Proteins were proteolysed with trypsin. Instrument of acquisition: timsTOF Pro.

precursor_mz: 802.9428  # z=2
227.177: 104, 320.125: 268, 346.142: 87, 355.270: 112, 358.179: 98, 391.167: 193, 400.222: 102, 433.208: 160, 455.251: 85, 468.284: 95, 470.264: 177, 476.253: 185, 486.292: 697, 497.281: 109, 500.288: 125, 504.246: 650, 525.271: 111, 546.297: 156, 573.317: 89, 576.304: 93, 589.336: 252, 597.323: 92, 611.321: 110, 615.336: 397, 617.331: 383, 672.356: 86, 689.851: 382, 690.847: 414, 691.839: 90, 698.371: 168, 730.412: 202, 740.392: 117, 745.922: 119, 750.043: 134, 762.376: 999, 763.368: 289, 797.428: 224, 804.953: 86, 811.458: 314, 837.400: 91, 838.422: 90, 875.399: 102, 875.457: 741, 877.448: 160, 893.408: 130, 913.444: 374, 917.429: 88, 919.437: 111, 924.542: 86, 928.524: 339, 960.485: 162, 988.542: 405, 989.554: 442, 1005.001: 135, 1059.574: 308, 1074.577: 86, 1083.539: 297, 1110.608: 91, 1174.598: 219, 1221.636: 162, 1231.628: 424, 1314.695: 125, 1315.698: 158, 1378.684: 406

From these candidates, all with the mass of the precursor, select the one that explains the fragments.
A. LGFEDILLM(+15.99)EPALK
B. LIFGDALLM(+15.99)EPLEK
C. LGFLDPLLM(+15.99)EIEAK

Best fit: B

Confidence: confident, 99%
Explained peaks: {"227.177": "b2", "320.125": "int. FGD", "433.208": "int. IFGD", "468.284": "y4-18", "486.292": "y4", "546.297": "b5", "589.336": "a6", "597.323": "y5-18", "615.336": "y5", "617.331": "b6", "689.851": "y12(2+)", "698.371": "y6-64", "730.412": "b7", "762.376": "y6", "811.458": "y7-64", "875.457": "y7", "924.542": "y8-64", "988.542": "y8", "989.554": "y8+i", "1059.574": "y9", "1110.608": "y10-64", "1174.598": "y10", "1231.628": "y11", "1314.695": "y12-64", "1315.698": "y12-64+i", "1378.684": "y12"}